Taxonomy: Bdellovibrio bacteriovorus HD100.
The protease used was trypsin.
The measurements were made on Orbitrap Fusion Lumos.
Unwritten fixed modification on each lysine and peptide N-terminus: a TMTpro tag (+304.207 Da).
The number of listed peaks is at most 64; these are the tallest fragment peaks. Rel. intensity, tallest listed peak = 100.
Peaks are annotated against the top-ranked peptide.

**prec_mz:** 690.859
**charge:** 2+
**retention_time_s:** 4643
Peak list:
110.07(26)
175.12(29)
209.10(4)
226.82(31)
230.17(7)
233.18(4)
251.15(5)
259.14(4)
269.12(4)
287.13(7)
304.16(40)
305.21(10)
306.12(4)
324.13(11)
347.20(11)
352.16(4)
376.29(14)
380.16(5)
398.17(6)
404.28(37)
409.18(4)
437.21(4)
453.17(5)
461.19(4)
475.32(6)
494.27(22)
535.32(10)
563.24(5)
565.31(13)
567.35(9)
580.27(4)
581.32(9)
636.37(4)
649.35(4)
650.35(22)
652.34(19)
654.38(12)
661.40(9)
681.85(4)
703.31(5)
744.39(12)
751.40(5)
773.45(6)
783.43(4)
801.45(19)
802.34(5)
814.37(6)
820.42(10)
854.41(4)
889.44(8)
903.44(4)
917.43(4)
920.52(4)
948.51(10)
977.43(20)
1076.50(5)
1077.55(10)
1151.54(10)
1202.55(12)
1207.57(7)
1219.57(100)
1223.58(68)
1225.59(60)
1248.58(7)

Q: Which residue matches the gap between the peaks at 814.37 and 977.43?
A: A residue mass of 163.06, that of tyrosine (Y), matches the observed gap of 163.06.

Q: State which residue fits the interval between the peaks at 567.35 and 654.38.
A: The distance between the peaks is 87.03, which fits the residue mass of serine (S), 87.03.

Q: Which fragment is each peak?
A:
m/z 175.12: y1
m/z 304.16: y2
m/z 580.27: y4
m/z 814.37: y6
m/z 977.43: y7
m/z 404.28: b1
m/z 567.35: b2
m/z 654.38: b3
m/z 801.45: b4
m/z 948.51: b5
m/z 1077.55: b6
m/z 287.13: y2-NH3
m/z 563.24: y4-NH3
m/z 636.37: b3-H2O
m/z 783.43: b4-H2O
m/z 376.29: a1
m/z 773.45: a4
m/z 920.52: a5
m/z 681.85: precursor-H2O++
m/z 380.16: internal-YSF-H2O
m/z 398.17: internal-YSF
m/z 305.21: whole tag

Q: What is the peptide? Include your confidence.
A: VYSFFEER (prob. 0.99)

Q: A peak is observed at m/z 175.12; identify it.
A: m/z 175.12 is due to y1, that is, the last residue (R), charge 1+.

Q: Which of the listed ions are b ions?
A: b1, b2, b3, b4, b5 and b6.

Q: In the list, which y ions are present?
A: y1, y2, y4, y6 and y7.

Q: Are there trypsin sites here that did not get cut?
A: It has none.